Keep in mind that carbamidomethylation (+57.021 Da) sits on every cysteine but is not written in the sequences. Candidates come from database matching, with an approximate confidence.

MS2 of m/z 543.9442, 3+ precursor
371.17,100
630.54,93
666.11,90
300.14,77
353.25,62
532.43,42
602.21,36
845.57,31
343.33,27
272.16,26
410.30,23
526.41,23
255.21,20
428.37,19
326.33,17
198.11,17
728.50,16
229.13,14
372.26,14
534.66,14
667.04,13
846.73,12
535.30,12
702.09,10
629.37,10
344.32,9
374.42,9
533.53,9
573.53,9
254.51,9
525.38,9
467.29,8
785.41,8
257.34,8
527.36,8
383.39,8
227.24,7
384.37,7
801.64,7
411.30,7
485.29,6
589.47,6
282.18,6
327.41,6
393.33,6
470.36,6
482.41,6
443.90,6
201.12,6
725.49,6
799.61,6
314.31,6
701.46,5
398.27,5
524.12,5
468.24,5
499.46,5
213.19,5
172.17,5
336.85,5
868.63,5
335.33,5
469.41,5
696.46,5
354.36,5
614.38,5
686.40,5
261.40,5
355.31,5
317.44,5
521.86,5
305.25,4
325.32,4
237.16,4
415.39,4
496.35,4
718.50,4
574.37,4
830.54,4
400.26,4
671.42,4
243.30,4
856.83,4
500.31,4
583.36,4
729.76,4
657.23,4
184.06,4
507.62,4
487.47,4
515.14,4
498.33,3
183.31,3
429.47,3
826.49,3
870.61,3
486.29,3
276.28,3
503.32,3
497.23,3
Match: GGGGAAGGGSRPTDFPLR
Reliability: very strong
Other contenders: n/a
Mods: none
Monoisotopic mass: 1628.8019 Da
Matched intensity: 59%
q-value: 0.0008
Order not fixed by the main ion series: G9-S10, P12-D14, F15-L17
Annotated peaks:
172.17: b3
229.13: b4
282.18: b5-18
300.14: b5
353.25: b6-18
354.36: b6-18 M+1
371.17: b6
372.26: b6 M+1
410.30: b7-18
411.30: b7-18 M+1
428.37: b7
429.47: b7 M+1
467.29: b8-18
485.29: b8
532.43: y4
533.53: y4 M+1
573.53: y10^2+
602.21: y11^2+
629.37: b10
630.54: y12^2+
666.11: y13^2+
701.46: y14^2+
728.50: b17^2+
785.41: b11
845.57: y7
846.73: y7 M+1

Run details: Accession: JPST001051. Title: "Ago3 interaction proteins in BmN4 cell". The sample derives from Bombyx mori. The study looks for proteins that co-immunoprecipitate with the PIWI protein Ago3 in silkworm BmN4 cells, to find a Vasa-like helicase acting in piRNA ping-pong amplification. Lysates prepared with or without 1 mM EDTA were immunoprecipitated with anti-Ago3 antibody and the bound proteins were identified by mass spectrometry. Sample details: strain: BmN4; material: cell lysate; extract: anti-Ago3 immunoprecipitate. The digesting enzyme was trypsin. The fragmentation method was CID, and the measurements were made on LTQ Orbitrap Velos. Fragment masses are of low resolution, good to about 0.5 m/z.